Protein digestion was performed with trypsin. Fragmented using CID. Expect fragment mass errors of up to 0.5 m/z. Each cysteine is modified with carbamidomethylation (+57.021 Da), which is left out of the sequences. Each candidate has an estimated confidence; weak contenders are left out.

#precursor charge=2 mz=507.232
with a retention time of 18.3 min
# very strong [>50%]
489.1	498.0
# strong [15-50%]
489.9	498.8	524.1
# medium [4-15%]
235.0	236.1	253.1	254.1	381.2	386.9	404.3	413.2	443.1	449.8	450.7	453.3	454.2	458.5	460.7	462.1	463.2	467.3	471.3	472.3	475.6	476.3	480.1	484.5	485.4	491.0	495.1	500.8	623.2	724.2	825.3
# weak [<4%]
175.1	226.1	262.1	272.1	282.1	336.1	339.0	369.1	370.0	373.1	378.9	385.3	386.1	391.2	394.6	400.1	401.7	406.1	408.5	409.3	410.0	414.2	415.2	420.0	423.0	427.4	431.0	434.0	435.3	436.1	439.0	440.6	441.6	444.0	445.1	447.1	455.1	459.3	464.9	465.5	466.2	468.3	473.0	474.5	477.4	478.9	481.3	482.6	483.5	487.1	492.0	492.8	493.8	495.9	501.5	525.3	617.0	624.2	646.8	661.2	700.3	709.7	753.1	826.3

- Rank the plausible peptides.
    STTTVDM[Oxidation]SR	0.99

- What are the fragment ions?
  * 272.1 = b3-H2O
* 373.1 = b4-H2O
* 404.3 = y7-H2O++
* 413.2 = y7++
* 472.3 = b5-H2O
* 498.0 = p-H2O++
* 524.1 = y4
* 525.3 = y4 iso1
* 623.2 = y5
* 624.2 = y5 iso1
* 724.2 = y6
* 825.3 = y7
* 826.3 = y7 iso1

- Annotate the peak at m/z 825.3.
  m/z 825.3: y7, the last 7 residues (TTVDMSR), charge 1+.

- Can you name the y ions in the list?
  y4, y5, y6 and y7.

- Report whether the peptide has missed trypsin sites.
  No missed cleavages.